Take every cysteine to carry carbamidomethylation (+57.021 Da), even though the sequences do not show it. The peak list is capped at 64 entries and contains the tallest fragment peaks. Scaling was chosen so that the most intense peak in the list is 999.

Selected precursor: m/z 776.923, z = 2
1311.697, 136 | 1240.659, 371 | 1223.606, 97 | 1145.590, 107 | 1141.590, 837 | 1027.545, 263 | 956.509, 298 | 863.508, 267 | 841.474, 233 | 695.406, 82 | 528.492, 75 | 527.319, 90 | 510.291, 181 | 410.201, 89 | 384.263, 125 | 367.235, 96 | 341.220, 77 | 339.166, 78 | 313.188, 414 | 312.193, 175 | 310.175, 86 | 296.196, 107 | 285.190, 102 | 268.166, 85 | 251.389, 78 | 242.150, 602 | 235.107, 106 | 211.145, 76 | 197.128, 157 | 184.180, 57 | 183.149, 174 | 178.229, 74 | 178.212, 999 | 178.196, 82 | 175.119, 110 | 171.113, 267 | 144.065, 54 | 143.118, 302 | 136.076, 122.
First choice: GLAAVNADFALSLYK
Match confidence: 99%
Formula: C72H113N17O21
Calculated monoisotopic mass: 1551.8297 Da
Precursor neutral mass: 1551.831 Da
Order not fixed by the main ion series: G1-L2, D8-L11, S12-L13, Y14-K15
Fragment ions: 136.08 (immonium Y) | 143.12 (a_2) | 171.11 (b_2) | 242.15 (b_3) | 285.19 (a_4) | 310.18 (y_2) | 313.19 (b_4) | 510.29 (y_4) | 956.51 (y_8) | 1027.55 (y_9) | 1141.59 (y_10) | 1240.66 (y_11) | 1311.70 (y_12)

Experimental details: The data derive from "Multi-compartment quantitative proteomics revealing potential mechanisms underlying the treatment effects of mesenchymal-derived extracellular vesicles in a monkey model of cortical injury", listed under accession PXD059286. The sample originates from Macaca mulatta. The sample: material: depleted plasma; health: cortical injury of primary motor cortex; time: 14 days after injury (before second infusion). The peptides result from digestion with trypsin. Instrument: Orbitrap Fusion Lumos; fragmentation: HCD.